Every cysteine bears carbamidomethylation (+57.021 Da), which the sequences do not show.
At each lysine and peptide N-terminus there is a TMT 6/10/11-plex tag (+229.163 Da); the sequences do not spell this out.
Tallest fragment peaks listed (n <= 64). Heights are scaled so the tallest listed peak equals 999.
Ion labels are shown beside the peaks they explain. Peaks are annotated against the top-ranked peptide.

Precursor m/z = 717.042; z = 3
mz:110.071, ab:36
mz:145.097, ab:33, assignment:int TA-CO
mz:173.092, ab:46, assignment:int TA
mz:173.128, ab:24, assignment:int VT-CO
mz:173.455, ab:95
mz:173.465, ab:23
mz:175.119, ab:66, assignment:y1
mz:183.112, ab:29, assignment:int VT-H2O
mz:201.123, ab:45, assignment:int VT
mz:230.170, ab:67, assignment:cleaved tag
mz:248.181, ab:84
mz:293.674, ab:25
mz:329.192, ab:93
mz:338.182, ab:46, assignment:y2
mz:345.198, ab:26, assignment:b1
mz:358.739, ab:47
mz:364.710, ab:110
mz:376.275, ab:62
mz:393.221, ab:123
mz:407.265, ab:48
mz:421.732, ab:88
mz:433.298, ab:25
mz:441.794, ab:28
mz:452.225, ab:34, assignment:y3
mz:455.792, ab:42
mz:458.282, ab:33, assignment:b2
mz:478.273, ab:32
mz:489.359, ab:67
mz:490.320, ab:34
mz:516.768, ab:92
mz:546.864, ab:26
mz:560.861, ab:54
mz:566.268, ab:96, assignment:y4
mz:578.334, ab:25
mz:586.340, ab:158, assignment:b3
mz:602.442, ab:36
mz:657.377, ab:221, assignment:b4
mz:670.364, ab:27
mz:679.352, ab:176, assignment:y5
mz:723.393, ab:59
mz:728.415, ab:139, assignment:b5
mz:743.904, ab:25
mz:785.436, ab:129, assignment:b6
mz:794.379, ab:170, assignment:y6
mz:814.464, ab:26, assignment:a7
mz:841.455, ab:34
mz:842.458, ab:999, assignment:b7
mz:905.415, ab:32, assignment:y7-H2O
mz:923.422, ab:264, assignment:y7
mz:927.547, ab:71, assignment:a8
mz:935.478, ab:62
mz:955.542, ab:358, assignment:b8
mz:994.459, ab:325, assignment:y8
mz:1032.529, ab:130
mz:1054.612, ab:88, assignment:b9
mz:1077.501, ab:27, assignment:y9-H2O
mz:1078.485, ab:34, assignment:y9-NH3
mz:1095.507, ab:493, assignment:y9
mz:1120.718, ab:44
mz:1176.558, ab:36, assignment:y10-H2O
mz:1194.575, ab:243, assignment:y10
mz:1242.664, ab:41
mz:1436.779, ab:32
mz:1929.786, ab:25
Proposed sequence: DIQAAGGIVTAEDLNNYR
Estimated confidence: very high
Formula: C89[13C]4H150N25[15N]O32; Calculated mass: 2148.1014 Da; Intensity explained: 72%; Backbone bonds with an ion: 17 of 17; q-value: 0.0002

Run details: The sample under study is from Homo sapiens. Sample conditions: material: sperm from semen; clinical group: normal. Digested with trypsin. MS2 spectra: HCD, acquired on Orbitrap Fusion.